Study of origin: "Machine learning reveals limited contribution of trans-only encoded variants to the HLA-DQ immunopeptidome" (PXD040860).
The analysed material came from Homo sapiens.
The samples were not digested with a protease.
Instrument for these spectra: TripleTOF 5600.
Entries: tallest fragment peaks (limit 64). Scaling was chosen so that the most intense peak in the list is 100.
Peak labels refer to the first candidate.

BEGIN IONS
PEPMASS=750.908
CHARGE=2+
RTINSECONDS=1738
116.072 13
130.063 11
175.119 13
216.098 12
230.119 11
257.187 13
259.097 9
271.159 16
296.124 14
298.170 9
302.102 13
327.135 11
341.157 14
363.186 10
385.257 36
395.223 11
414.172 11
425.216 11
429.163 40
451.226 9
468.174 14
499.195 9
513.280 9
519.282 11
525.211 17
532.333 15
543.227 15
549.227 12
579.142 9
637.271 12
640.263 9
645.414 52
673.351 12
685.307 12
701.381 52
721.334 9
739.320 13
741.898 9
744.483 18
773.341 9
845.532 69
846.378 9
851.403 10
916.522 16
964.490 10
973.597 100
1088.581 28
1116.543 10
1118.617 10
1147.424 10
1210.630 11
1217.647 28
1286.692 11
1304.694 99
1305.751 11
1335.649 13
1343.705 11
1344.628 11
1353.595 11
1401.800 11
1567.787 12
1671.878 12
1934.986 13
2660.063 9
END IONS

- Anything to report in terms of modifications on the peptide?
  The answer is no.

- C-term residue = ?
  The residue is arginine (R).

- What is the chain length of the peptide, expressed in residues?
  It has 14 residues.

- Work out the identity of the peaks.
  175.119 = y1 | 385.257 = y3 | 532.333 = y4 | 645.414 = y5 | 744.483 = y6 | 845.532 = y7 | 973.597 = y9 | 1217.647 = y11 | 1304.694 = y12 | 701.381 = y13++ | 1116.543 = b11 | 1286.692 = y12-H2O | 739.320 = b8-H2O | 741.898 = p-H2O++ | 302.102 = EDG internal | 429.163 = PSED internal

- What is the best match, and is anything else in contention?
  VPSEDGATVLFPIR [99%]

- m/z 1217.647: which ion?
  m/z 1217.647 is due to y11, that is, the last 11 residues (EDGATVLFPIR), charge 1+.

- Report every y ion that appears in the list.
  y1, y3, y4, y5, y6, y7, y9, y11, y12 and y13.

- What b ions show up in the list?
  b11.